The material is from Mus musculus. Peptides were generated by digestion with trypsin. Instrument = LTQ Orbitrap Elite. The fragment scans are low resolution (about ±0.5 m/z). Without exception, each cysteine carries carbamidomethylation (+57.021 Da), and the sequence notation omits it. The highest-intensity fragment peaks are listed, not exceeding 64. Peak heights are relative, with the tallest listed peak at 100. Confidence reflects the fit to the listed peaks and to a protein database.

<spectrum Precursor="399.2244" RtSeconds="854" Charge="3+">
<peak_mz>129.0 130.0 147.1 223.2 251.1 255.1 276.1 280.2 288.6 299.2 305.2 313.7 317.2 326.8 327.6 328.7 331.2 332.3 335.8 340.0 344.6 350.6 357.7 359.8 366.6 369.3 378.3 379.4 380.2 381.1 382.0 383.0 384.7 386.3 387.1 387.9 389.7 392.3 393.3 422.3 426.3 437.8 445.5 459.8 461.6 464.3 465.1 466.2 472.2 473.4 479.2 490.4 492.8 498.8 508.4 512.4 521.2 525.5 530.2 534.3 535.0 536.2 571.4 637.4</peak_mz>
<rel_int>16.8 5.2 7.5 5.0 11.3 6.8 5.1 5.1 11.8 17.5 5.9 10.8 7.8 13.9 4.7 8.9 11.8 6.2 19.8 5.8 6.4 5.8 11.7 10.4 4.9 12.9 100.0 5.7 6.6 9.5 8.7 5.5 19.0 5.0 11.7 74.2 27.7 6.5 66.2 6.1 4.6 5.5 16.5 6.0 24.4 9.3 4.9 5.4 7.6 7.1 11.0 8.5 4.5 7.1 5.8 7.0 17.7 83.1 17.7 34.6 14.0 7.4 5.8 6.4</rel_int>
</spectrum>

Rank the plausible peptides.
HLKEEHFKK 0.99

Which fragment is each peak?
b8++ = 525.5; b6++ = 387.9; precursor-H2O+++ = 393.3; b7++ = 461.6; y8++ = 530.2; b2 = 251.1; y1 = 147.1; b5 = 637.4; y3 = 422.3; b4 = 508.4; y4++ = 280.2; a2 = 223.2

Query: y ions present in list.
y1, y3, y4 and y8.

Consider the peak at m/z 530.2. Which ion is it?
m/z 530.2, ion y8++, the last 8 residues (LKEEHFKK), charge 2+.

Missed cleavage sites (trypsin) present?
Missed cleavage count: 2; located after K3 and K8.